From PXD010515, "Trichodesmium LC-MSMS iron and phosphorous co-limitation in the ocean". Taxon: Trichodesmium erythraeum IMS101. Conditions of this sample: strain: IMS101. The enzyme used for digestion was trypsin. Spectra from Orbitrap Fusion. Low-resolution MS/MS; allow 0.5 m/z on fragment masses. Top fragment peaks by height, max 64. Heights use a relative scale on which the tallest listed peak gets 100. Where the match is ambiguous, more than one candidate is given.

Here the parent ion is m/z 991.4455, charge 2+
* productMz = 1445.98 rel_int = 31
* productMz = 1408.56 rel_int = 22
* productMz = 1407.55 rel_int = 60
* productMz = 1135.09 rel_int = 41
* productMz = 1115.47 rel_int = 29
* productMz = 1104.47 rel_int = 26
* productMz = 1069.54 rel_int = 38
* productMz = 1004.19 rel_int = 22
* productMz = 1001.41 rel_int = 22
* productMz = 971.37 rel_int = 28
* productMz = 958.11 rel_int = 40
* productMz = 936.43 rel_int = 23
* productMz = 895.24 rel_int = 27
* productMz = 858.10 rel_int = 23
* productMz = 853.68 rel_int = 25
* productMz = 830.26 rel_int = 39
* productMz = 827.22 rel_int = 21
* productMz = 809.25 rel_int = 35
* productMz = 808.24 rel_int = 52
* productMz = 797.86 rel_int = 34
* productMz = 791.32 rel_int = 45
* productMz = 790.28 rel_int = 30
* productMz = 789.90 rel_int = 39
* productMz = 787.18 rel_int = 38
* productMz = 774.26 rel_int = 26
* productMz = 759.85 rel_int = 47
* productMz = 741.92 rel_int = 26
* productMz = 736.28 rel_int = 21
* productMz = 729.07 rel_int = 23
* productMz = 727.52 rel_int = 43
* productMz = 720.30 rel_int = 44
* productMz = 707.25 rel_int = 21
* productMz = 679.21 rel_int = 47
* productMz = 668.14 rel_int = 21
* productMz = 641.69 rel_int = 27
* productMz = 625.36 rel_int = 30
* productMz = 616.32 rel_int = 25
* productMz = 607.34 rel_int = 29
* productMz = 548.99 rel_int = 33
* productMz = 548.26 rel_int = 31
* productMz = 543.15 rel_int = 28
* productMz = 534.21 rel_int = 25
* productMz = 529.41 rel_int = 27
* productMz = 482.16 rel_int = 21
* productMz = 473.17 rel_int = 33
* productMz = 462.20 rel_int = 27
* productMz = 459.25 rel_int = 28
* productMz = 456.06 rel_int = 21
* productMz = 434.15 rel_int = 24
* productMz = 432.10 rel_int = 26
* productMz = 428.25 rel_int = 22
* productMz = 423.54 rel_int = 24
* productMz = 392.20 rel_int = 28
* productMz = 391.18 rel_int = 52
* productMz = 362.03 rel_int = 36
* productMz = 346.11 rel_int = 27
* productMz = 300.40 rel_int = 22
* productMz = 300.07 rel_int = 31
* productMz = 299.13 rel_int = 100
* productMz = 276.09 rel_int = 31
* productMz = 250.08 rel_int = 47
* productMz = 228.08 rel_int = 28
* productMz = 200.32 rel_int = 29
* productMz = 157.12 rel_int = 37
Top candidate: ALNYLGDTYYEMGENTK
ID confidence: 99%
PTMs: none | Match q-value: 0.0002 | Source protein: Tetratricopeptide TPR_2 (Tery_0607, Q118M3) | Residues: 321-337 | Residues whose order the peaks leave open: A1-N3, G6-Y9, G13-E14, N15-K17
What each peak is: a(2) (157.12), b(3) (299.13), y(3) (362.03), a(4) (434.15), b(4) (462.20), y(5) (548.26), y(6) (679.21), y(7)-H2O (790.28), y(7) (808.24), y(7) isotope (809.25), y(8) (971.37), y(12) (1407.55), y(12) isotope (1408.56)